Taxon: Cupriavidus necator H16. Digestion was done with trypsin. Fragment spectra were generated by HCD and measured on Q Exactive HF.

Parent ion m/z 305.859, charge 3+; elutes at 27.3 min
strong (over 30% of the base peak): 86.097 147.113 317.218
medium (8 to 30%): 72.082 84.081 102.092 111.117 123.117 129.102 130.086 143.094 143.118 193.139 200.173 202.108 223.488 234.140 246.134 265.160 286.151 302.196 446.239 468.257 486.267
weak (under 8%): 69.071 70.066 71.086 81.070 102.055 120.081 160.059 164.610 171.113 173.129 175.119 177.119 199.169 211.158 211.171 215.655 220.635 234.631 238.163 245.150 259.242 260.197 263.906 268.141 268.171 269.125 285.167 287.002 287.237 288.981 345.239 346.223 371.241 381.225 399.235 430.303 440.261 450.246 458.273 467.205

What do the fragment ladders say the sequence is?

In neutral form, the 3+ precursor at m/z 305.859 has a mass of 914.555 Da.

y ladder, starting at 19.018 for water plus a proton, read from the C-terminus:
y1 147.113: +128.095 = K
y2 260.197: +113.084 = L/I
y3 317.218: +57.021 = G
y4 430.303: +113.085 = L/I
MH+ minus the last y ion: 485.26 = unidentified residues

Series: b; read from: N-terminus; start: a proton (1.007):
b2 286.151: +285.144 = a gap, perhaps E + R, or V + W
b3 399.235: +113.084 = L/I
b4 486.267: +87.032 = S

So far the sequence reads <285.144>LSLGLK, with masses in place of the unread parts. L = Leu or Ile.

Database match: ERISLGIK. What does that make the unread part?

285.144 Da is ER, whose residues add up to 285.144.
The peptide's calculated mass is 914.555 Da.

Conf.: 99%
Interpreted peaks:
86.097	imm(L/I)
147.113	y1
317.218	y3
468.257	b4-H2O
130.086	y1-NH3
486.267	b4
129.102	y1-H2O
143.118	internal-LG-CO
286.151	b2
84.081	imm(K-NH3)
430.303	y4
269.125	b2-NH3
268.141	b2-H2O
399.235	b3
234.631	b4-H2O 2+
260.197	y2
171.113	internal-LG
381.225	b3-H2O
102.055	a1
458.273	a4
371.241	a3
215.655	y4 2+